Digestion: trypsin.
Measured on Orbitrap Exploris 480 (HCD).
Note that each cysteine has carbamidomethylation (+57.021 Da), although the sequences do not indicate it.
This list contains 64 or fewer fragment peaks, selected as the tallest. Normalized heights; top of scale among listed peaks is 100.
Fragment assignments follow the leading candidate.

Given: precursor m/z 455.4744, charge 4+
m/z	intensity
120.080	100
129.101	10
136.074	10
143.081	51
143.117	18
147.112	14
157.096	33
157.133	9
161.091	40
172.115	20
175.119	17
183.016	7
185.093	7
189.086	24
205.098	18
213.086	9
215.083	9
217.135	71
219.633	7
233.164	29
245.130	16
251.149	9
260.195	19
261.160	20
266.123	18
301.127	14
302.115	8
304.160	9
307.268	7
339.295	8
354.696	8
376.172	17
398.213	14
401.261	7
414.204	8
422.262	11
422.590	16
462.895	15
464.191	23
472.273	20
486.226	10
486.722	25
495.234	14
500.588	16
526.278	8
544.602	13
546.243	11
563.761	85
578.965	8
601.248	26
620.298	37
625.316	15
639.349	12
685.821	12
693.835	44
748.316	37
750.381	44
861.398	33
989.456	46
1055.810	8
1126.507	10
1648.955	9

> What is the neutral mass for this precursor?
1817.868 Da, from (m/z − 1.00728) × 4.

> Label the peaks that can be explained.
y(1) = 175.119, y(2) = 304.160, y(3) = 464.191, y(4) = 601.248, y(4)^2 = 301.127, y(5) = 748.316, y(6) = 861.398, y(7) = 989.456, y(7)^2 = 495.234, y(8) = 1126.507, y(8)^2 = 563.761, y(8)^3 = 376.172, y(9)^2 = 620.298, y(10)^2 = 693.835, y(10)^3 = 462.895, y(11)^2 = 750.381, y(11)^3 = 500.588, b(2) = 189.086, y(7)-H2O^2 = 486.226, y(7)-NH3^2 = 486.722, b(3)-H2O = 302.115, a(2) = 161.091, int(ML-CO) = 217.135, int(LF-CO) = 233.164, int(ML) = 245.130, int(LH) = 251.149, int(LF) = 261.160, int(HQ) = 266.123, int(FLHQ) = 526.278, imm. F = 120.080

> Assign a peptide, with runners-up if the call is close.
STMLFLHQLFHCER
Estimated confidence: 0.99